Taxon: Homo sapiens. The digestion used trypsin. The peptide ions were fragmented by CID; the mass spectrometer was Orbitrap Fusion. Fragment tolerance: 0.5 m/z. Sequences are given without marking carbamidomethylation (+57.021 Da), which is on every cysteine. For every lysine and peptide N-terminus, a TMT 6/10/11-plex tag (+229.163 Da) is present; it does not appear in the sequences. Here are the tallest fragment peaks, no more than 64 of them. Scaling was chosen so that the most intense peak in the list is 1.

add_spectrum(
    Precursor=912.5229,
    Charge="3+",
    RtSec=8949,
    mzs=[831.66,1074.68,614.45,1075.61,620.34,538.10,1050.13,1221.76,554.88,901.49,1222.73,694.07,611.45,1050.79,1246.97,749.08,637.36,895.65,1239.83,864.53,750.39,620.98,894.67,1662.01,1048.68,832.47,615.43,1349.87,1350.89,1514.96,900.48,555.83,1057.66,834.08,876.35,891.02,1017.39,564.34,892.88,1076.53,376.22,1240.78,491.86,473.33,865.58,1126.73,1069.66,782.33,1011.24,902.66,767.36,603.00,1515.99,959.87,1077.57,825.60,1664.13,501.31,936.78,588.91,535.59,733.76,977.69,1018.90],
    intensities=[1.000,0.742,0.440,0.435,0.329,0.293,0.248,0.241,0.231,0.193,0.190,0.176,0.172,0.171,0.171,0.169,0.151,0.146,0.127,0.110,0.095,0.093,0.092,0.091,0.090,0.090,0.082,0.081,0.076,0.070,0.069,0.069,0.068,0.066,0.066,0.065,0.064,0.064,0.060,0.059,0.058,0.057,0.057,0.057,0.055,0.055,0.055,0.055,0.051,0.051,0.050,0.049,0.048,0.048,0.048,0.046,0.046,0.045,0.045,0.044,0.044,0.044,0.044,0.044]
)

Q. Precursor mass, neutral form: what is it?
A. The m/z less the proton mass (1.00728), all multiplied by 3, is 2734.547 Da.

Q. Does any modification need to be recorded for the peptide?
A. No modification to report.

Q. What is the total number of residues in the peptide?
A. The peptide is 21 residues long.

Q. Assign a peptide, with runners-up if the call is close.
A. TVAIPALSSGIFQFPLNLCTK
Est. probability: 99%

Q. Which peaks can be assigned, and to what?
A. 473.33 a3, 501.31 b3, 538.10 y7++, 554.88 b10-H2O++, 611.45 y8++ or b11-H2O++, 614.45 b4, 615.43 b4 isotope, 620.34 b11++, 637.36 y3, 694.07 b12++, 749.08 y10++ or b13-H2O++, 750.39 y4, 831.66 b14++, 834.08 y12++, 864.53 y5, 865.58 y5 isotope, 895.65 b7, 936.78 b16++, 1050.13 b18++, 1057.66 y7-NH3, 1069.66 b9, 1074.68 y7, 1075.61 y7 isotope, 1126.73 b10, 1221.76 y8, 1222.73 y8 isotope, 1239.83 b11, 1240.78 b11 isotope, 1349.87 y9, 1350.89 y9 isotope, 1514.96 b13, 1515.99 b13 isotope, 1662.01 b14

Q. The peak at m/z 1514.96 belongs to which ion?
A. The peak at m/z 1514.96 is the ion b13, which here means the first 13 residues (TVAIPALSSGIFQ), charge 1+.

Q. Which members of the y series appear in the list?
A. y3, y4, y5, y7, y8, y9 and y12.